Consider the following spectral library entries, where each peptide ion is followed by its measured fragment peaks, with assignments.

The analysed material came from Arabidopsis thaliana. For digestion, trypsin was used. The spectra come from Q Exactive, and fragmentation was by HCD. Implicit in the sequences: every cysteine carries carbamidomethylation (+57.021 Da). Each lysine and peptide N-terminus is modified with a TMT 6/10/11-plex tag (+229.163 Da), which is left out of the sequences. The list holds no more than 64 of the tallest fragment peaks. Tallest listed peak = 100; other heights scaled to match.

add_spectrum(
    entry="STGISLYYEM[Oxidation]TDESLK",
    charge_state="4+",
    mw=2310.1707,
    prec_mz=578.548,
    peak_mz=[110.071, 112.075, 119.049, 120.080, 136.075, 159.092, 173.128, 175.118, 199.106, 213.086, 217.081, 226.720, 227.103, 230.169, 237.123, 248.180, 259.075, 265.117, 293.112, 299.138, 327.134, 329.191, 365.238, 376.274, 376.335, 393.232, 465.271, 473.281, 473.789, 475.270, 477.324, 489.271, 489.356, 505.284, 516.330, 529.831, 530.332, 539.297, 551.313, 560.356, 565.867, 576.388, 588.353, 606.368, 657.374, 659.365, 674.392, 675.383, 678.362, 687.424, 705.434, 718.090, 718.422, 760.477, 769.427, 770.455, 788.466, 791.457, 820.464, 874.484, 892.499, 921.501, 951.526, 995.532],
    i=[10, 12, 6, 10, 80, 4, 9, 4, 4, 4, 4, 20, 6, 32, 5, 12, 5, 4, 4, 6, 3, 4, 4, 65, 4, 4, 6, 13, 100, 31, 11, 3, 18, 6, 3, 9, 39, 12, 3, 8, 16, 22, 23, 4, 22, 4, 4, 33, 12, 4, 9, 4, 7, 4, 4, 5, 16, 5, 5, 5, 5, 5, 7, 4],
    label=["", "", "", "", "imm. Y", "", "", "", "", "", "TD internal", "", "", "intact tag", "", "", "", "YE-28 internal", "YE internal", "YY-28 internal", "YY internal", "", "", "y1", "", "", "", "", "", "b3", "", "", "y2", "", "", "", "", "", "", "a4", "", "y3", "b4", "", "b5-18", "", "", "b5", "", "y4-18", "y4", "", "", "a6", "", "b6-18", "b6", "", "y5", "", "", "y6", "b7", ""]
)
Match confidence: confident, 99%

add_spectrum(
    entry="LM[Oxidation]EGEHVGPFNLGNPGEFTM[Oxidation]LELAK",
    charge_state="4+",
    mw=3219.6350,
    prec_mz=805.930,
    peak_mz=[110.073, 111.945, 120.083, 125.758, 136.078, 155.084, 185.094, 206.901, 213.092, 226.710, 226.741, 229.128, 230.174, 248.183, 279.139, 284.129, 343.260, 376.282, 447.319, 448.332, 471.742, 472.754, 473.339, 506.793, 549.780, 560.407, 579.319, 589.397, 628.405, 676.388, 689.448, 691.373, 693.386, 696.873, 707.401, 728.865, 749.412, 774.978, 784.461, 785.114, 785.427, 789.477, 802.529, 813.925, 814.431, 838.946, 848.474, 848.953, 870.951, 912.510, 934.525, 989.551, 1011.578, 1012.534, 1013.524, 1041.549, 1078.572, 2512.859],
    i=[52, 8, 67, 8, 10, 9, 8, 8, 10, 100, 26, 9, 71, 37, 23, 16, 20, 83, 52, 9, 10, 9, 26, 10, 12, 26, 13, 11, 12, 12, 37, 11, 10, 9, 14, 20, 15, 36, 20, 11, 15, 25, 12, 14, 17, 14, 13, 11, 47, 22, 12, 14, 14, 16, 14, 14, 12, 10],
    label=["imm. H", "", "imm. F", "", "", "", "", "", "", "", "", "", "intact tag", "", "", "PGE internal", "b1", "y1", "y2", "", "b6^2", "", "", "", "b8^2", "y3", "", "", "", "b4", "y4", "", "", "", "", "b11^2", "", "", "", "", "b12^2", "", "y5", "b13^2", "b13^2 isotope", "", "", "", "b14^2", "", "", "", "", "b17^2", "y16^2", "b7", "", ""]
)
Match confidence: confident, 99%

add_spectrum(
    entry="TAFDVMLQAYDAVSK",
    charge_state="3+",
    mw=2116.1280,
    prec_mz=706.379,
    peak_mz=[120.080, 136.076, 214.023, 226.720, 230.170, 376.275, 463.305, 562.373, 633.413, 634.413, 664.351, 748.437, 763.417, 829.319, 838.664, 894.458, 895.469, 896.459, 1009.557, 1836.603, 1917.383],
    i=[15, 21, 9, 100, 39, 39, 41, 27, 15, 15, 38, 12, 44, 8, 8, 39, 42, 17, 9, 8, 9],
    label=["imm. F", "imm. Y", "", "", "intact tag", "y1", "y2", "y3", "y4", "", "b4", "y5", "b5", "", "", "b6", "b6 isotope", "b6 2nd isotope", "", "", ""]
)
Match confidence: confident, 99%

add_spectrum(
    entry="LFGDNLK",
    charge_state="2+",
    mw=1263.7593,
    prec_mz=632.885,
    peak_mz=[110.071, 116.070, 120.080, 136.075, 159.091, 173.149, 175.118, 175.156, 176.158, 186.152, 188.159, 213.086, 226.709, 226.741, 227.138, 230.139, 230.169, 230.199, 248.180, 298.173, 301.205, 301.243, 315.257, 329.238, 343.253, 376.274, 400.281, 413.701, 417.263, 435.264, 462.324, 473.325, 489.355, 490.319, 520.350, 547.335, 548.350, 574.342, 586.368, 603.397, 616.366, 623.877, 624.375, 624.869, 657.406, 661.340, 662.368, 686.367, 718.426, 748.418, 775.447, 776.417, 861.494, 889.493, 907.508, 922.515, 1035.605, 1089.619, 1090.620, 1092.611, 1093.620, 1106.634, 1107.638, 1112.626],
    i=[14, 2, 12, 9, 5, 5, 10, 5, 5, 3, 8, 2, 20, 7, 3, 2, 100, 3, 16, 3, 2, 3, 19, 4, 27, 31, 2, 4, 4, 2, 4, 4, 8, 10, 2, 3, 2, 2, 2, 20, 3, 2, 4, 3, 3, 2, 25, 2, 5, 2, 13, 16, 5, 5, 4, 19, 9, 4, 5, 4, 4, 12, 28, 3],
    label=["", "", "imm. F", "", "", "", "", "", "", "", "", "", "", "", "", "", "intact tag", "", "", "", "", "", "a1", "", "b1", "y1", "", "", "", "", "a2", "", "y2", "b2", "", "", "", "", "y3-17", "y3", "", "parent-18^2", "parent-17^2", "parent-17^2 isotope", "", "", "b4", "", "y4", "a5", "y5", "b5", "a6", "b6", "", "y6", "", "", "", "", "", "", "", ""]
)
Match confidence: confident, 99%

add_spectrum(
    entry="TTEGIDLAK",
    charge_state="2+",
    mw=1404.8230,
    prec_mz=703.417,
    peak_mz=[173.148, 175.155, 176.159, 186.152, 188.159, 226.699, 226.730, 230.169, 230.198, 248.179, 287.190, 289.204, 303.221, 317.201, 331.216, 376.273, 388.236, 404.270, 432.264, 447.311, 533.313, 560.394, 561.302, 618.326, 633.322, 644.308, 672.895, 675.420, 676.423, 681.905, 686.405, 694.911, 705.295, 731.413, 732.416, 788.499, 789.508, 829.426, 845.528, 846.448, 847.434, 932.527, 957.557, 959.519, 960.522, 974.570, 975.570, 1003.554, 1030.547, 1031.559, 1048.577, 1049.573, 1075.618, 1076.619, 1090.579, 1092.584, 1177.657, 1207.678, 1230.685, 1231.689, 1232.691, 1234.690, 1248.701, 1249.700],
    i=[10, 9, 10, 6, 8, 4, 12, 100, 3, 3, 6, 4, 15, 3, 25, 42, 5, 5, 13, 21, 7, 40, 18, 17, 3, 5, 3, 14, 15, 13, 3, 19, 18, 10, 12, 3, 5, 3, 12, 30, 59, 3, 3, 9, 22, 4, 11, 3, 9, 15, 5, 5, 5, 20, 3, 3, 16, 3, 3, 9, 9, 9, 29, 57],
    label=["", "", "", "", "", "", "", "intact tag", "", "", "", "", "a1", "", "b1", "y1", "", "a2", "b2", "y2", "a3", "y3", "b3", "b4", "", "", "", "y4", "", "", "", "parent-17^2", "", "b5", "", "y5", "", "", "y6", "b6", "", "", "", "b7", "", "y7", "", "", "b8", "", "", "", "y8", "", "", "", "", "", "", "", "", "", "", ""]
)
Match confidence: confident, 99%